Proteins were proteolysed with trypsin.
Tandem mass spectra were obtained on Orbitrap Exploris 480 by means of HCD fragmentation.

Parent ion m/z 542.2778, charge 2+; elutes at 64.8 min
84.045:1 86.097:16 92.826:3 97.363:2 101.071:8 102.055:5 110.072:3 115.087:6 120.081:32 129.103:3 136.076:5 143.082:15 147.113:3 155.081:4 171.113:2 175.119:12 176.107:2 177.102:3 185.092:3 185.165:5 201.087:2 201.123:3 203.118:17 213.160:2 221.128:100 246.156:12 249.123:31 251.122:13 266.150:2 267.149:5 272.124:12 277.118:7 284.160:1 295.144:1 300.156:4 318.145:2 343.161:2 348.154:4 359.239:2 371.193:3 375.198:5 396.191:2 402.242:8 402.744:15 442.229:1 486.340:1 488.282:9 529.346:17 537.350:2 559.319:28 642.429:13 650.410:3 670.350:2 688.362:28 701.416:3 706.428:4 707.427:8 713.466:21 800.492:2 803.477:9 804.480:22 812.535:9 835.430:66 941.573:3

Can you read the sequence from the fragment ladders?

For precursor m/z 542.2778 and charge 2+: neutral mass 1082.541 Da.

y-ion series, C-terminus onward, starting at 19.018 (water plus a proton):
y1 175.119: +156.101 = R
y2 246.156: +71.037 = A
y3 375.198: +129.042 = E
y4 488.282: +113.084 = L/I
y5 559.319: +71.037 = A
y6 688.362: +129.043 = E
y7 835.430: +147.068 = F
Interval from the last y ion to the full peptide (MH+): 248.12 = possibly F + T

b ladder (N-terminus first), start = proton (1.007):
b2 249.123: +248.116 = possibly F + T
b3 396.191: +147.068 = F

Together the steps give [248.116]FEALEAR, with each open stretch written as its mass. L = Leu or Ile.

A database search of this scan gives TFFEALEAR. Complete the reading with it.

The gap of 248.116 is TF, calculated 248.116.
Peptide mass: 1082.540 Da (calculated).

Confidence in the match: almost certain
Fragment matches: 84.045 = Imm-E-H2O | 86.097 = Imm-L/I | 102.055 = Imm-E | 120.081 = Imm-F | 175.119 = y1 | 201.087 = internal EA | 221.128 = a2 | 246.156 = y2 | 249.123 = b2 | 267.149 = internal FF-CO | 277.118 = internal FE | 295.144 = internal FF | 348.154 = internal FEA | 375.198 = y3 | 396.191 = b3 | 488.282 = y4 | 559.319 = y5 | 670.350 = y6-H2O | 688.362 = y6 | 835.430 = y7